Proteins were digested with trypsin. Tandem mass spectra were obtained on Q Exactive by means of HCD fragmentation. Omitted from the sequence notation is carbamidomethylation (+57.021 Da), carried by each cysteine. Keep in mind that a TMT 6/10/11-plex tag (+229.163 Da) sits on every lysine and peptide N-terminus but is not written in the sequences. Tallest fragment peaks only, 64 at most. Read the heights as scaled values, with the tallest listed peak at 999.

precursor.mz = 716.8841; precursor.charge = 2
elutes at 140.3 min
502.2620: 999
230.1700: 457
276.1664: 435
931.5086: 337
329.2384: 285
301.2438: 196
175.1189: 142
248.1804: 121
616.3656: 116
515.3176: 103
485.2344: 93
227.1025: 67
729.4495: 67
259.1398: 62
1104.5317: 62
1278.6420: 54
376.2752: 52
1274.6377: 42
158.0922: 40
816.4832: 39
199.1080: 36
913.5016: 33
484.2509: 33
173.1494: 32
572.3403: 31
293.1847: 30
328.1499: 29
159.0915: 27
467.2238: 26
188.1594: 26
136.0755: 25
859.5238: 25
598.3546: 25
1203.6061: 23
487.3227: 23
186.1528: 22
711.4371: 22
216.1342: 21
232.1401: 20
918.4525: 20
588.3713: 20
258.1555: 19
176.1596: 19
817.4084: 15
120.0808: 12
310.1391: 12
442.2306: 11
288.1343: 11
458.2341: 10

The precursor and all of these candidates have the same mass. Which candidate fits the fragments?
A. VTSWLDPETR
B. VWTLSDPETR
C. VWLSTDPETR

Answer: B
The matched b and y ions number 7 for A, 12 for B and 9 for C.

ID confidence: 0.99
Matched peaks: {"158.0922": "y1-17", "159.0915": "imm. W", "175.1189": "y1", "199.1080": "PE-28 internal", "227.1025": "PE internal", "230.1700": "cleaved tag", "258.1555": "y2-18", "259.1398": "y2-17", "276.1664": "y2", "288.1343": "WT internal", "301.2438": "a1", "310.1391": "PET-18 internal", "328.1499": "PET internal", "329.2384": "b1", "484.2509": "y4-18", "485.2344": "y4-17", "487.3227": "a2", "502.2620": "y4", "515.3176": "b2", "588.3713": "a3", "598.3546": "b3-18", "616.3656": "b3", "711.4371": "b4-18", "729.4495": "b4", "816.4832": "b5", "817.4084": "y7", "913.5016": "b6-18", "918.4525": "y8", "931.5086": "b6", "1104.5317": "y9"}